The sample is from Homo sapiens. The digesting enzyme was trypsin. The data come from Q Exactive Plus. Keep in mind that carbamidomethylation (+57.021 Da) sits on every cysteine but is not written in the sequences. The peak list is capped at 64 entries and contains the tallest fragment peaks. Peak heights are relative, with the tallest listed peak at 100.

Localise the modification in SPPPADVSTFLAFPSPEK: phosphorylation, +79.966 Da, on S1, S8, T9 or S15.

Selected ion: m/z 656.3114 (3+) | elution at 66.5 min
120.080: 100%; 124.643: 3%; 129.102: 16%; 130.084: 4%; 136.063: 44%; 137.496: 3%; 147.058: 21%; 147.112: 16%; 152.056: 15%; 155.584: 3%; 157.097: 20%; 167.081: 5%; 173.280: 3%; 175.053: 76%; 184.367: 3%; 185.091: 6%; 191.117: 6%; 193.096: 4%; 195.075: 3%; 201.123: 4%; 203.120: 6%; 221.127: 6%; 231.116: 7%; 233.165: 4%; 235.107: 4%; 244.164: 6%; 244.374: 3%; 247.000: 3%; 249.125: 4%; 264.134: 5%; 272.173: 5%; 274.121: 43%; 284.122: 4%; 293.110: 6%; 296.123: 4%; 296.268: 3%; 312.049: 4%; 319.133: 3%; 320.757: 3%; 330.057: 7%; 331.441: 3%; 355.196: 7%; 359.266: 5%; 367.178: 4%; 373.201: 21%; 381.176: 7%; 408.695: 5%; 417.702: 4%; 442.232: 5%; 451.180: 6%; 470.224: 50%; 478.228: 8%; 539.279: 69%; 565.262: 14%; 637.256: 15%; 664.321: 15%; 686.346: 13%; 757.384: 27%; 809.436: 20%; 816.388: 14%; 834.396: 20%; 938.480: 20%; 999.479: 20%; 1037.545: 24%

A fit to y5++ at 319.133, y5 at 637.256 and b10 at 999.479 is obtained with S15 and not with T9. The assignment to S15 agrees with y5++ at 319.133, y5 at 637.256 and b10 at 999.479, while the assignment to S8 does not. The signal assigned to y5 at 637.256, b7 at 664.321 and b10 at 999.479 is compatible with S15 and not with S1. The position is S15, as in SPPPADVSTFLAFPS[Phospho]PEK.

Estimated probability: 99%
Ions assigned: imm. F = 120.080; y1-H2O = 129.102; y1-NH3 = 130.084; y1 = 147.112; a2 = 157.097; b2-H2O = 167.081; b2 = 185.091; internal TF-CO = 221.127; internal TF = 249.125; b3-H2O = 264.134; internal PAD = 284.122; y5++ = 319.133; y3-H2O = 355.196; y3 = 373.201; internal PPAD = 381.176; y4-H3PO4 = 442.232; internal PADVS = 470.224; internal PPPAD = 478.228; y5-H3PO4 = 539.279; b6 = 565.262; y5 = 637.256; b7 = 664.321; y6-H3PO4 = 686.346; y7-H3PO4 = 757.384; b9-H2O = 834.396; b10 = 999.479